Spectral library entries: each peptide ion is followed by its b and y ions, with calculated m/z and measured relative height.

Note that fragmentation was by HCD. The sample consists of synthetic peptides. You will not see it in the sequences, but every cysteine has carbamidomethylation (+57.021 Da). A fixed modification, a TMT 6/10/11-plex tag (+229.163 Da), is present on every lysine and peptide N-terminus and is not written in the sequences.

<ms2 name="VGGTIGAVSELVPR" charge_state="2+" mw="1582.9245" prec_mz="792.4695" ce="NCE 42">
<mz>272.172 785.472 484.324 329.239 175.119 544.329 714.435 1255.700 443.282 1100.615 386.260 657.413 371.240 884.540 927.526 971.572 700.399 613.367 1040.610 1213.699 799.467 870.504 1198.679 1409.820 1141.658 1312.767 628.354</mz>
<i>1.00 0.50 0.47 0.46 0.43 0.39 0.39 0.23 0.21 0.21 0.20 0.19 0.15 0.15 0.15 0.10 0.07 0.06 0.06 0.06 0.04 0.04 0.04 0.04 0.03 0.02 0.01</i>
<ann>"y2" "b7" "y4" "b1" "y1" "b4" "b6" "y13" "b3" "b10" "b2" "b5" "y3" "b8" "y9" "b9" "y6" "y5" "y10" "b11" "y7" "y8" "y12" "b13" "y11" "b12" "y13++"</ann>
</ms2>

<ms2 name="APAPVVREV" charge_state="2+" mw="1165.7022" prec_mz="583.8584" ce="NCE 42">
<mz>301.207 469.297 866.509 665.418 698.420 460.798 403.230 764.487 769.457 398.260 502.298 349.713 566.350 525.319 601.367 118.086 247.129</mz>
<i>1.00 0.94 0.68 0.47 0.21 0.15 0.11 0.09 0.09 0.08 0.08 0.06 0.05 0.03 0.03 0.02 0.01</i>
<ann>"b1" "b3" "y8" "b5" "y6" "b7++" "y3" "b6" "y7" "b2" "y4" "y6++" "b4" "b8++" "y5" "y1" "y2"</ann>
</ms2>

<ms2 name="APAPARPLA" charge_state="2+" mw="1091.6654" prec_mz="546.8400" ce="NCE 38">
<mz>301.207 792.473 397.248 469.297 793.488 300.192 624.383 637.387 398.260 502.316 203.139 695.420 312.695 445.774 396.740 456.293</mz>
<i>1.00 0.77 0.56 0.47 0.36 0.24 0.13 0.12 0.09 0.08 0.04 0.04 0.03 0.03 0.02 0.02</i>
<ann>"b1" "y8" "b6++" "b3" "b6" "y3" "y6" "b5" "b2" "b8++" "y2" "y7" "y6++" "b7++" "y8++" "y4"</ann>
</ms2>

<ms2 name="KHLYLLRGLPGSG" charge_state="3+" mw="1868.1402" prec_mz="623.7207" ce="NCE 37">
<mz>362.747 317.146 500.821 419.289 557.363 1032.584 294.218 1282.727 587.428 613.905 163.071 1145.668 869.520 720.466 756.436 777.008 220.093 691.955</mz>
<i>1.00 0.86 0.74 0.70 0.63 0.54 0.43 0.34 0.25 0.24 0.22 0.18 0.17 0.14 0.12 0.12 0.08 0.08</i>
<ann>"b2++" "y4" "b4++" "b3++" "b5++" "y10" "b1++" "y12" "b1" "b6++" "y2" "y11" "y9" "b8++" "y8" "b9++" "y3" "b7++"</ann>
</ms2>

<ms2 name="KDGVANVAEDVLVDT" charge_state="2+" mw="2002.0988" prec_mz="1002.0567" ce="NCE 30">
<mz>729.404 778.938 835.480 942.528 885.014 571.850 607.369 671.890 702.455 1457.800 447.245 858.545 929.582 1043.625 235.092 587.428 1142.693 1213.730 1556.868</mz>
<i>1.00 0.79 0.57 0.17 0.13 0.12 0.11 0.11 0.08 0.04 0.03 0.03 0.03 0.03 0.02 0.02 0.02 0.02 0.02</i>
<ann>"b10++" "b11++" "b12++" "b14++" "b13++" "b7++" "b8++" "b9++" "b2" "b10" "y4" "b4" "b5" "b6" "y2" "b1" "b7" "b8" "b11"</ann>
</ms2>

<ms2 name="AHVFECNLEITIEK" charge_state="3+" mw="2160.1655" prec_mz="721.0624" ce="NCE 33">
<mz>544.263 719.450 505.318 600.805 665.327 618.402 376.276 832.534 487.242 537.335 407.226 961.577 438.266 813.446 684.403 1087.519 342.705 1329.646 269.171 973.476 301.207 309.705 772.392 1074.661 1200.603 360.229 416.771 1188.704</mz>
<i>1.00 0.86 0.73 0.64 0.61 0.41 0.36 0.32 0.30 0.23 0.21 0.19 0.17 0.17 0.16 0.07 0.06 0.05 0.04 0.04 0.03 0.02 0.02 0.02 0.02 0.01 0.01 0.01</i>
<ann>"b7++" "y4" "y2" "b8++" "b9++" "y3" "y1" "y5" "b6++" "b3" "b5++" "y6" "b2" "b5" "b4" "b7" "b4++" "b9" "b3++" "b6" "b1" "y3++" "b11++" "y7" "b8" "y4++" "y5++" "y8"</ann>
</ms2>

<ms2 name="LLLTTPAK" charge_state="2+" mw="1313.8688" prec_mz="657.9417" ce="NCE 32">
<mz>544.366 456.338 343.254 746.461 569.422 859.545 972.629 645.413 771.518 670.470 376.276 939.608 447.313</mz>
<i>1.00 0.67 0.66 0.60 0.53 0.42 0.40 0.39 0.35 0.33 0.27 0.05 0.04</i>
<ann>"y3" "b2" "b1" "y5" "b3" "y6" "y7" "y4" "b5" "b4" "y1" "b7" "y2"</ann>
</ms2>

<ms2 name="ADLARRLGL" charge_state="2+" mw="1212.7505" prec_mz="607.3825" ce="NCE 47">
<mz>416.234 529.318 600.355 458.309 301.207 343.227 798.531 685.447 189.123 132.102 399.769 541.835 378.732 456.782 302.207 457.283 614.410</mz>
<i>1.00 0.37 0.26 0.25 0.20 0.15 0.14 0.13 0.10 0.08 0.08 0.08 0.06 0.06 0.05 0.05 0.03</i>
<ann>"b2" "b3" "b4" "y4" "b1" "y6++" "y7" "y6" "y2" "y1" "y7++" "b8++" "b5++" "b6++" "y3" "y8++" "y5"</ann>
</ms2>